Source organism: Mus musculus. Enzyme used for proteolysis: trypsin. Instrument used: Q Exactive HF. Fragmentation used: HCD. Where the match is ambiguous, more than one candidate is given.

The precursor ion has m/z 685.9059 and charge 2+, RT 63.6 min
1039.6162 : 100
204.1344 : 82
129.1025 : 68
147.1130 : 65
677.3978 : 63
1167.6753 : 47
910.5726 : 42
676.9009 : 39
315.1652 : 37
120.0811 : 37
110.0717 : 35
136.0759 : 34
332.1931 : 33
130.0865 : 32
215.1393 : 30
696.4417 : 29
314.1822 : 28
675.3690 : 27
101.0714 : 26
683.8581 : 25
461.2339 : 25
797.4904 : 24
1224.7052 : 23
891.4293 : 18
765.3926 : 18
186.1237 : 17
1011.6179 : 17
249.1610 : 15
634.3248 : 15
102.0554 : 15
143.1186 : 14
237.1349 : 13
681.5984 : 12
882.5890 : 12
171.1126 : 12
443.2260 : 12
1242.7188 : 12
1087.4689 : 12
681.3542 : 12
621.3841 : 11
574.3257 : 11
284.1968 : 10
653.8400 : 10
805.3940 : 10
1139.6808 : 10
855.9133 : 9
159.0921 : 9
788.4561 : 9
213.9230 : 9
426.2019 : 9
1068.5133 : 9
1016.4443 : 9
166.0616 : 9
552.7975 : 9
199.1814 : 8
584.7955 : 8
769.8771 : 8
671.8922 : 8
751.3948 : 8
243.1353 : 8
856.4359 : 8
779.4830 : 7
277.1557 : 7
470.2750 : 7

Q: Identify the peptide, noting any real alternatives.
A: {"EIARLITLEQGK": "high"}

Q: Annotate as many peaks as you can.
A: 101.0714 -> imm Q; 102.0554 -> a1; 129.1025 -> y1-H2O; 130.0865 -> y1-NH3; 147.1130 -> y1; 186.1237 -> y2-H2O; 204.1344 -> y2; 215.1393 -> a2; 243.1353 -> b2; 314.1822 -> y3-H2O; 315.1652 -> y3-NH3; 332.1931 -> y3; 443.2260 -> y4-H2O; 461.2339 -> y4; 470.2750 -> b4; 574.3257 -> y5; 621.3841 -> y11++; 675.3690 -> y6; 676.9009 -> p-H2O++; 677.3978 -> p-NH3++; 696.4417 -> b6; 779.4830 -> b7-H2O; 788.4561 -> y7; 797.4904 -> b7; 910.5726 -> b8; 1011.6179 -> a9; 1039.6162 -> b9; 1139.6808 -> a10; 1167.6753 -> b10; 1224.7052 -> b11

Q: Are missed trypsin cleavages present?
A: Cleavage was missed after R4, for a total of 1.

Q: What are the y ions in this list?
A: y1, y2, y3, y4, y5, y6, y7 and y11.

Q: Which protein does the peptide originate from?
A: Methylmalonate-semialdehyde/malonate-semialdehyde dehydrogenase [acylating], mitochondrial (Aldh6a1, Q9EQ20), residues 118 to 129.